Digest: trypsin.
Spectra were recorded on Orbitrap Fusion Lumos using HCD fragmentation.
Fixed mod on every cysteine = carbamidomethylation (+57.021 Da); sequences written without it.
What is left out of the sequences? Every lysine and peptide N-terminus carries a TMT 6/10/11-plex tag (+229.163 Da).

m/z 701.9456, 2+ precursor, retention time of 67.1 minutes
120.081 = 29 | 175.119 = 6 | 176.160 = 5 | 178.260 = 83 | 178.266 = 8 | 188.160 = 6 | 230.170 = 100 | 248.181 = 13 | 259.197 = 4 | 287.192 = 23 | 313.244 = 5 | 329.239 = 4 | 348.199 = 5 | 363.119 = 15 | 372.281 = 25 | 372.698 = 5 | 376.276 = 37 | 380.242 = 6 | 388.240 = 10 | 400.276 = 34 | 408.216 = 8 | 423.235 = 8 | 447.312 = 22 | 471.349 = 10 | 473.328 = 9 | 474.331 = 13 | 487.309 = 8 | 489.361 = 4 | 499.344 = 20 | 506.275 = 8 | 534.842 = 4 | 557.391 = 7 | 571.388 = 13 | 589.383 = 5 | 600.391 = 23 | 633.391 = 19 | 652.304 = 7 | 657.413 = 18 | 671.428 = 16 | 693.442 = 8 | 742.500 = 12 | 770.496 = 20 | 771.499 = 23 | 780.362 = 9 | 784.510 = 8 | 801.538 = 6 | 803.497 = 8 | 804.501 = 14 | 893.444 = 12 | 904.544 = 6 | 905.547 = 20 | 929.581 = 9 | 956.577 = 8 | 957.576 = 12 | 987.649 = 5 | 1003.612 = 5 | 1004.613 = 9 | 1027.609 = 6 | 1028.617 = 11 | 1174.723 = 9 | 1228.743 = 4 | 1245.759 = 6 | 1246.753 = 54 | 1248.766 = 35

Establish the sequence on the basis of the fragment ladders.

With a charge of 2+, the precursor at m/z 701.9456 amounts to 1401.877 Da as a neutral molecule.

y ladder, starting at 19.018 for water plus a proton, read from the C-terminus:
y1 376.276: +357.258 = K(+229.16)
y2 447.312: +71.036 = A
y3 633.391: +186.079 = W
y5 803.497: +170.106 = a gap (could be A + V, or G + L/I, in either order)
y6 904.544: +101.047 = T
y7 1003.612: +99.068 = V
Final y -> MH+: 399.27 = a gap (could be A + V, or G + L/I, after taking off the terminal +229.16, in either order)

b ladder from the N-terminus, baseline proton = 1.007:
b1 287.192: +286.185 = G with the terminal +229.16
b2 400.276: +113.084 = L/I
b3 499.344: +99.068 = V
b4 600.391: +101.047 = T
b5 657.413: +57.022 = G
b6 770.496: +113.083 = L/I
b7 956.577: +186.081 = W
b8 1027.609: +71.032 = A
From the final b ion to the full peptide (MH+, water subtracted): 357.26 = K(+229.16)

The peptide comes out as GLVTGLWAK, calculated mass 1401.875 Da. The masses do not tell L from I, so that choice is not read from the ladders.

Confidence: high
Fragment assignments:
* 230.170 = tag ion
* 259.197 = a1
* 287.192 = b1
* 372.281 = a2
* 376.276 = y1
* 400.276 = b2
* 447.312 = y2
* 471.349 = a3
* 499.344 = b3
* 600.391 = b4
* 633.391 = y3
* 657.413 = b5
* 742.500 = a6
* 770.496 = b6
* 803.497 = y5
* 904.544 = y6
* 956.577 = b7
* 1003.612 = y7
* 1027.609 = b8